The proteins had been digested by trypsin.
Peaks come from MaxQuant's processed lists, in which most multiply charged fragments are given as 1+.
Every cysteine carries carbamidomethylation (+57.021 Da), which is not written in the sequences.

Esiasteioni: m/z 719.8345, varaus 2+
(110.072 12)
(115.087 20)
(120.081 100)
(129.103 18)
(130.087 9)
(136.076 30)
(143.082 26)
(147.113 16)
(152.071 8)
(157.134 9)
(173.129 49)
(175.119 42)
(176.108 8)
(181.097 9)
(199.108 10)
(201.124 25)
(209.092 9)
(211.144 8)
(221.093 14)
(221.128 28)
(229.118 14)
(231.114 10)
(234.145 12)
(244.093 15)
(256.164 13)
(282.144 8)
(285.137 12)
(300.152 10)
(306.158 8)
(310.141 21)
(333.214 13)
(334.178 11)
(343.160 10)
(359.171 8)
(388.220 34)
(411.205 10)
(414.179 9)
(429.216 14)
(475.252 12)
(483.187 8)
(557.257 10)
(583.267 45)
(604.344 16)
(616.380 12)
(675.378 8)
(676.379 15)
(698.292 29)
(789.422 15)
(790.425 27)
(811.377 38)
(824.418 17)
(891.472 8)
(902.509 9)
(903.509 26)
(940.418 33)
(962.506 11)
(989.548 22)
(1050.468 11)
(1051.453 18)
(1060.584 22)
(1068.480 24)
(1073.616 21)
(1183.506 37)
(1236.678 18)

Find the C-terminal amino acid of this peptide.
Arginine, i.e. R.

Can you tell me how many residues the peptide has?
12 residues long.

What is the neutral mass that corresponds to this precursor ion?
The neutral mass is 1437.654 Da, from (m/z − 1.00728) × 2.

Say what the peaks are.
{"115.087": "a(2)", "136.076": "imm. Y", "143.082": "b(2)", "175.119": "y(1)", "256.164": "b(3)", "306.158": "y(2)", "343.160": "int(LDN)", "583.267": "y(4)", "698.292": "y(5)", "811.377": "y(6)", "940.418": "y(7)", "1050.468": "y(8)-H2O", "1051.453": "y(8)-NH3", "1068.480": "y(8)", "1183.506": "y(9)"}

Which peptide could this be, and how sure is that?
1. AALDQELDNYMR 99%